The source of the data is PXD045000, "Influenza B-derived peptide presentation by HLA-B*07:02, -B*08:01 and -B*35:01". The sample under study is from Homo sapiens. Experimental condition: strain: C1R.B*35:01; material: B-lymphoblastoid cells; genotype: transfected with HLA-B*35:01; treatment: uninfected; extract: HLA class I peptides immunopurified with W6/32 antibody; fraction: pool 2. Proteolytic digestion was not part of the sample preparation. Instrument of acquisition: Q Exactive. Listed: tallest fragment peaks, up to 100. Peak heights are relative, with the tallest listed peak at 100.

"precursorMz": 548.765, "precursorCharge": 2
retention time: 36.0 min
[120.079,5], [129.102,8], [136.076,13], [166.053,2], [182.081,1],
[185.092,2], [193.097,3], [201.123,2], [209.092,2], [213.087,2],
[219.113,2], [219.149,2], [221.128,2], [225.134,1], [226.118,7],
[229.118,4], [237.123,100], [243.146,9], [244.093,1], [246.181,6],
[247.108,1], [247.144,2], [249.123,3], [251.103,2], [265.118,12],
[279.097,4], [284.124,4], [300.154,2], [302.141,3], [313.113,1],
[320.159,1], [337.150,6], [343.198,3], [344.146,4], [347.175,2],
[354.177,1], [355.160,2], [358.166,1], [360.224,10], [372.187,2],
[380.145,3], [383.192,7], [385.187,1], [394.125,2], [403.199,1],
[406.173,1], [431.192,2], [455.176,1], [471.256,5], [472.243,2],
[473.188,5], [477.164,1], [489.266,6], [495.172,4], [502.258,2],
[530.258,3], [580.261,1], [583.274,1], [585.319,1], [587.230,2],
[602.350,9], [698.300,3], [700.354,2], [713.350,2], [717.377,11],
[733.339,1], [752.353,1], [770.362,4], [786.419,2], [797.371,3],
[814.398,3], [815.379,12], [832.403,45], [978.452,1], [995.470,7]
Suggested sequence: TYDDIENKV [99%]
Mods: none
Elemental formula: C47H73N11O19
Calculated mass: 1095.5084 Da
Explained intensity: 73%
Source protein: rRNA N(6)-adenosine-methyltransferase METTL5 (METTL5, Q9NRN9)
Protein positions: 46-54
Species: Homo sapiens
Observed mass: 1095.515 Da
Order not fixed by the main ion series: K8-V9
Ion assignments:
- y2 +KV, 246.181
- y3 +N, 360.224
- y4 +E, 489.266
- y5 +I, 602.350
- y6 +D, 717.377
- y7 +D, 832.403
- y8 +Y, 995.470
- b2 +TY, 265.118
- b3 +D, 380.145
- b4 +D, 495.172
- y3-NH3, 343.198
- y4-H2O, 471.256
- y4-NH3, 472.243
- y5-NH3, 585.319
- y6-NH3, 700.354
- y7-H2O, 814.398
- y7-NH3, 815.379
- b2-H2O, 247.108
- b4-H2O, 477.164
- a2, 237.123
- internal DI-CO, 201.123
- internal DI, 229.118
- internal NK, 243.146
- internal EN, 244.093
- internal YD-CO, 251.103
- internal YD, 279.097
- internal DDI, 344.146
- internal ENK-H2O, 354.177
- internal ENK, 372.187
- internal YDD, 394.125
- internal DDIE, 473.188
- imm Y, 136.076